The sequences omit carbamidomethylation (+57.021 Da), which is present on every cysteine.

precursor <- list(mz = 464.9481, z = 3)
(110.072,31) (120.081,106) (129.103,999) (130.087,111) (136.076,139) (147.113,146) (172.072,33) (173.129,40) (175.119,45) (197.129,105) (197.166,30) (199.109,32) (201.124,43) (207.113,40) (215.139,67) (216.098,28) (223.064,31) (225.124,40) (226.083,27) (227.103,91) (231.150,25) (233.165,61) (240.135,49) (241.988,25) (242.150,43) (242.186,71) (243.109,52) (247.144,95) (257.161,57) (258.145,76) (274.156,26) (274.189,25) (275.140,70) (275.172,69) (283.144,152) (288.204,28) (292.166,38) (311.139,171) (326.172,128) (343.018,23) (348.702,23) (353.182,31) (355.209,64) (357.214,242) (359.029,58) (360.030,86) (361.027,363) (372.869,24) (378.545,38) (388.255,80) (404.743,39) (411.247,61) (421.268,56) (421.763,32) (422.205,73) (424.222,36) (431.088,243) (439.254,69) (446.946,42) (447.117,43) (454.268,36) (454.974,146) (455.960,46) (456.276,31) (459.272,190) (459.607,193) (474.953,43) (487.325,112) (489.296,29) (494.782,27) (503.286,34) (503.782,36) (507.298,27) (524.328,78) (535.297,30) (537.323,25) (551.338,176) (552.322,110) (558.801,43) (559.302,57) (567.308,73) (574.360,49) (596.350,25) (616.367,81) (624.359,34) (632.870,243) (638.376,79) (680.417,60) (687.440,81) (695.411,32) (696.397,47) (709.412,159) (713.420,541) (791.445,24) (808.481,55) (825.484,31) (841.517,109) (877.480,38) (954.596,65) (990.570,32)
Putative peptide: KYFLKPEVLQK - 0.99
Modified residues: none; Chemical formula: C68H109N15O16; Mass error: +3.4 ppm; Intensity explained: 55%; Protein's organism: Homo sapiens
Annotation: 120.08 [imm. F], 129.10 [y(1)-H2O], 130.09 [y(1)-NH3], 136.08 [imm. Y], 147.11 [y(1)], 257.16 [y(2)-H2O], 258.15 [y(2)-NH3], 274.16 [b(2)-H2O], 275.14 [b(2)-NH3], 275.17 [y(2)], 292.17 [b(2)], 326.17 [internal PEV], 348.70 [y(6)-NH3(2+)], 357.21 [y(6)(2+)], 388.26 [y(3)], 422.21 [b(3)-NH3], 424.22 [internal YFL], 439.25 [internal PEVL], 454.27 [internal KPEV], 459.27 [parent-NH3(3+)], 459.61 [parent-NH3(3+) 13C], 487.33 [y(4)], 494.78 [b(8)-NH3(2+)], 524.33 [a(4)], 535.30 [b(4)-NH3], 551.34 [y(9)(2+)], 552.32 [b(4)], 616.37 [y(5)], 624.36 [y(10)-NH3(2+)], 632.87 [y(10)(2+)], 680.42 [b(5)], 695.41 [y(6)-H2O], 696.40 [y(6)-NH3], 713.42 [y(6)], 841.52 [y(7)], 954.60 [y(8)]

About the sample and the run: Sample from Homo sapiens. Fragmentation was done with HCD.